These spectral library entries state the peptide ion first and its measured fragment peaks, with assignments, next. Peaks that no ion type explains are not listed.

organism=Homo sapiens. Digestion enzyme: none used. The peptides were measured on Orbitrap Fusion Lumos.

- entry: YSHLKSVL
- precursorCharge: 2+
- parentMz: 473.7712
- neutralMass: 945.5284
110.071 (14) "imm(H)"
132.102 (23) "y1"
136.076 (40) "imm(Y)"
223.108 (13) "a2"
388.161 (16) "b3"
446.296 (13) "y4"
501.244 (16) "b4"
559.380 (20) "y5"
696.443 (100) "y6"
716.371 (16) "b6"
766.445 (37) "y7-17"
783.469 (50) "y7"
787.444 (64) "a7"
797.430 (27) "b7-18"
815.440 (45) "b7"
946.531 (83) "precursor"
Assignment confidence: 0.99

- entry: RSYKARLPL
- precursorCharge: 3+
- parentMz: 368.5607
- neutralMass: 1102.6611
136.076 (11) "imm(Y)"
244.140 (16) "b2"
341.228 (8) "internal ARL"
373.208 (11) "b6-17(2+)"
379.208 (31) "a3"
407.202 (13) "b3"
498.340 (9) "y4"
569.376 (58) "y5"
762.434 (79) "b6"
847.524 (100) "a7"
858.493 (14) "b7-17"
875.518 (21) "b7"
Assignment confidence: 0.99

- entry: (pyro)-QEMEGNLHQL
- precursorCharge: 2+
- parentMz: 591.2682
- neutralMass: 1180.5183
104.053 (8) "imm(M)"
233.095 (7) "internal EM-28"
241.081 (8) "b2"
242.150 (5) "y2-18"
243.133 (5) "y2-17"
251.150 (5) "internal LH"
260.160 (6) "y2"
261.090 (35) "internal EM"
266.124 (7) "internal HQ"
318.111 (6) "internal MEG"
372.121 (34) "b3"
379.208 (5) "y3-18"
397.219 (36) "y3"
422.214 (14) "internal GNLH"
501.165 (6) "b4"
510.302 (14) "y4"
624.345 (12) "y5"
664.341 (19) "y6-17"
681.367 (100) "y6"
785.312 (10) "b7"
792.399 (19) "y7-18"
793.389 (15) "y7-17"
810.410 (47) "y7"
922.374 (4) "b8"
941.449 (20) "y8"
1050.431 (5) "b9"
Assignment confidence: 0.99

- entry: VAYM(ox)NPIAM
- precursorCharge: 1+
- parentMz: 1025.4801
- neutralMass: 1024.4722
136.076 (50) "imm(Y)"
282.181 (47) "internal PIA"
325.186 (51) "internal NPI"
334.176 (61) "b3"
382.142 (45) "internal AYM(ox)"
396.223 (24) "internal NPIA"
425.148 (85) "internal YM(ox)N"
431.231 (63) "y4"
481.211 (59) "b4"
496.185 (30) "internal AYM(ox)N"
531.255 (20) "b5-64"
578.226 (100) "b5-17"
595.254 (34) "b5"
675.280 (29) "b6-17"
692.307 (16) "b6"
Assignment confidence: 0.99